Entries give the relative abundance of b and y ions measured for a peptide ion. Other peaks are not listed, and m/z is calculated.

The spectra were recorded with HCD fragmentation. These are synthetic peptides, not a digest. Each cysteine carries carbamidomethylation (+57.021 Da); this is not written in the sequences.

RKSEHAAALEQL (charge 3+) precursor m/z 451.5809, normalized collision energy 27
132.1019; 26 y1
260.1605; 5 y2
355.1906; 3 b6^2
390.7092; 15 b7^2
426.2278; 79 b8^2
426.7323; 32 y8^2
482.7698; 100 b9^2
491.2536; 2 y9^2
547.2911; 98 b10^2
611.3204; 38 b11^2
638.3369; 2 b5
709.3740; 2 b6
780.4111; 2 b7
851.4482; 3 b8
852.4574; 1 y8
1093.5748; 2 b10

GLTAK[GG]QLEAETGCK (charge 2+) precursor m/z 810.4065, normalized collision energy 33
147.1128; 15 y1
171.1128; 16 b2
272.1605; 28 b3
307.1435; 23 y2
343.1976; 5 b4
364.1649; 35 y3
465.2126; 59 y4
585.3355; 22 b5
594.2552; 26 y5
639.3113; 33 y10^2
665.2923; 65 y6
674.8299; 16 y11^2
713.3940; 9 b6
725.3538; 16 y12^2
781.8958; 6 y13^2
794.3349; 75 y7
826.4781; 6 b7
907.4189; 100 y8
1035.4775; 90 y9
1155.6005; 4 b10
1277.6155; 39 y10
1348.6526; 21 y11
1449.7002; 7 y12

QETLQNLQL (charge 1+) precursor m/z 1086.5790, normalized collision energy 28
258.1085; 59 b2
260.1605; 34 y2
359.1561; 50 b3
373.2445; 16 y3
472.2402; 69 b4
487.2875; 22 y4
600.2988; 88 b5
615.3461; 47 y5
714.3417; 78 b6
728.4301; 16 y6
827.4258; 100 b7
829.4778; 19 y7
955.4843; 50 b8

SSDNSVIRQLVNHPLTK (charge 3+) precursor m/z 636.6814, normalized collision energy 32
147.1128; 16 y1
175.0713; 44 b2
248.1605; 16 y2
290.0983; 10 b3
298.1818; 2 y5^2
355.2032; 2 y6^2
361.2445; 5 y3
404.1412; 7 b4
404.7374; 3 y7^2
458.2973; 75 y4
491.1732; 8 b5
494.2463; 10 b9^2
595.3562; 11 y5
603.3593; 24 y10^2
659.9013; 47 y11^2
725.8735; 7 b13^2
752.9515; 66 y13^2
808.4676; 30 y7
809.9730; 56 y14^2
830.9419; 5 b15^2
867.4865; 100 y15^2
881.4658; 6 b16^2
911.0025; 23 y16^2
921.5516; 6 y8
987.4854; 8 b9
1100.5695; 6 b10
1199.6378; 5 b11

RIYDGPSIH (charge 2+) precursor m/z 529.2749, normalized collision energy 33
156.0768; 100 y1
269.1608; 7 y2
356.1928; 2 y3
433.2558; 1 b3
510.2671; 10 y5
548.2827; 37 b4
605.3042; 12 b5
789.3890; 29 b7
901.4414; 2 y8
902.4730; 31 b8

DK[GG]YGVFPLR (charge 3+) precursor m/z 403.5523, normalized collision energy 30
175.1190; 28 y1
193.1315; 18 y3^2
266.6657; 5 y4^2
288.2030; 15 y2
358.1721; 5 b2
385.2558; 100 y3
521.2354; 6 b3
532.3242; 41 y4
578.2569; 11 b4
631.3926; 5 y5
677.3253; 15 b5
688.4141; 5 y6
851.4774; 2 y7

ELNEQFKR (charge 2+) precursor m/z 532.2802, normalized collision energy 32
175.1190; 46 y1
243.1339; 18 b2
289.6741; 2 y4^2
303.2139; 20 y2
354.1954; 7 y5^2
357.1768; 7 b3
411.2169; 48 y6^2
450.2823; 39 y3
467.7589; 28 y7^2
486.2195; 3 b4
578.3409; 50 y4
707.3835; 44 y5
821.4265; 100 y6
889.4414; 1 b7
934.5105; 3 y7

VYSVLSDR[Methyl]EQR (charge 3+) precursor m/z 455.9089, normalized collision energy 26
263.1390; 5 b2
301.6721; 4 y4^2
303.1775; 4 y2
350.1711; 1 b3
402.7016; 2 y6^2
459.2436; 7 y7^2
508.7778; 6 y8^2
552.2938; 100 y9^2
633.8255; 36 y10^2

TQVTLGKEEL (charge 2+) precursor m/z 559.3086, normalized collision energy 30
132.1019; 11 y1
230.1135; 100 b2
261.1445; 2 y2
329.1819; 16 b3
429.2400; 1 b8^2
430.2296; 4 b4
493.7613; 1 b9^2
518.2820; 5 y4
575.3035; 29 y5
688.3876; 15 y6
789.4352; 37 y7
857.4727; 4 b8
888.5037; 44 y8
986.5153; 5 b9

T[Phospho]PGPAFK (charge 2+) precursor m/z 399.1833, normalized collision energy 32
147.1128; 44 y1
231.6392; 10 y4^2
279.0740; 2 b2
294.1812; 43 y2
308.6763; 100 y6^2
365.2183; 14 y3
462.2711; 91 y4
519.2925; 75 y5
616.3453; 87 y6

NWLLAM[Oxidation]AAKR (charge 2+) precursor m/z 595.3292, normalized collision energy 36
175.1190; 36 y1
301.1295; 100 b2
303.2139; 6 y2
332.1840; 5 y6^2
374.2510; 6 y3
388.7260; 9 y7^2
414.2136; 79 b3
445.2881; 18 y4
527.2977; 3 b4
538.3077; 8 y9^2
592.3235; 21 y5
663.3607; 71 y6
776.4447; 92 y7
889.5288; 68 y8

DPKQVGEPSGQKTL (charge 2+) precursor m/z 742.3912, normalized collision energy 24
341.1819; 1 b3
568.3090; 2 b5
626.3200; 2 b12^2
636.3513; 7 y12^2
676.8439; 3 b13^2
684.8777; 100 y13^2
730.4094; 5 y7
754.3730; 3 b7
916.4734; 3 y9
1015.5419; 1 y10
1143.6005; 1 y11

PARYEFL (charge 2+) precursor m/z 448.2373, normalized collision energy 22
132.1019; 44 y1
169.0972; 4 b2
279.1703; 33 y2
309.1557; 18 b5^2
325.1983; 3 b3
382.6899; 97 b6^2
488.2616; 3 b4
617.3042; 63 b5
727.3774; 13 y5
764.3726; 100 b6
798.4145; 22 y6